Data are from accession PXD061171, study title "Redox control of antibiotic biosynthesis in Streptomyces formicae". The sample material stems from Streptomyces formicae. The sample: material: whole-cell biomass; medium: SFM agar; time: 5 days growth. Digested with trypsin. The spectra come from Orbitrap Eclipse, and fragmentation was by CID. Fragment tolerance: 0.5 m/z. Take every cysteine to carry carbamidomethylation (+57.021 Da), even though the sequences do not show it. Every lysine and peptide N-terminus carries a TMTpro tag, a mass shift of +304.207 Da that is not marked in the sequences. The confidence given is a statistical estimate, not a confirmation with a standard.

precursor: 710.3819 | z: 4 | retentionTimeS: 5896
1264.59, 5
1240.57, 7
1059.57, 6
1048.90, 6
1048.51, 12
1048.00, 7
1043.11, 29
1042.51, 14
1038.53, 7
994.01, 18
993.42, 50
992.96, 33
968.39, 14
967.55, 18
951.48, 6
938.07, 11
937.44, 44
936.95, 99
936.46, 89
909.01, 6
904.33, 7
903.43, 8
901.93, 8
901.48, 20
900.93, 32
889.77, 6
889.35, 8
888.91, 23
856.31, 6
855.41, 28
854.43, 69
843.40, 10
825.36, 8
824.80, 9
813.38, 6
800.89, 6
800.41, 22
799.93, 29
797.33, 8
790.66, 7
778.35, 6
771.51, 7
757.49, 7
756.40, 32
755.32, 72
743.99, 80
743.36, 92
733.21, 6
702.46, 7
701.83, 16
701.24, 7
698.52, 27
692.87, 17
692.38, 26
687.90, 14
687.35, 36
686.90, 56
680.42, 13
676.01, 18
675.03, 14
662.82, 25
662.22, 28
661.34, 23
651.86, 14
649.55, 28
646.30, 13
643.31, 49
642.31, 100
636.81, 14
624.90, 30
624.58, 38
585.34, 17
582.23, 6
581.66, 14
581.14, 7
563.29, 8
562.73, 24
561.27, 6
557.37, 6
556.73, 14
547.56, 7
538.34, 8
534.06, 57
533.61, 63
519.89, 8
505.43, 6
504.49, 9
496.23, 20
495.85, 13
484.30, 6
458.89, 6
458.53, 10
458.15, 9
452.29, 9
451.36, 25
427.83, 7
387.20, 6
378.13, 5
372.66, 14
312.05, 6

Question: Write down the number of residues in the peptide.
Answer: It contains 23 residues.

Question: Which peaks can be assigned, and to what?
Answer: 312.05 = y2 +HR, 585.34 = y4 +CL, 642.31 = y5 +G, 755.32 = y6 +L, 378.13 = y6 2+, 854.43 = y7 +V, 427.83 = y7 2+, 967.55 = y8 +I, 1038.53 = y9 +A, 519.89 = y9 2+, 1240.57 = y11 +SD, 1048.51 = y19 2+, 372.66 = b4 2+, 1059.57 = b7 +GEE, 686.90 = b10 2+ +ELA, 743.36 = b11 2+ +L, 799.93 = b12 2+ +L, 843.40 = b13 2+ +S, 900.93 = b14 2+ +D, 936.95 = b15 2+ +A, 993.42 = b16 2+ +I, 888.91 = b22 3+, 1042.51 = b17 2+ or b7-NH3, 643.31 = y5 isotope, 756.40 = y6 isotope, 855.41 = y7 isotope, 968.39 = y8 isotope

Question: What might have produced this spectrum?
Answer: RAPDGEEELALLSDAIVLGCLHR (confidence 99%)

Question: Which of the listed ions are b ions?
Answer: b4, b7, b10, b11, b12, b13, b14, b15, b16 and b22.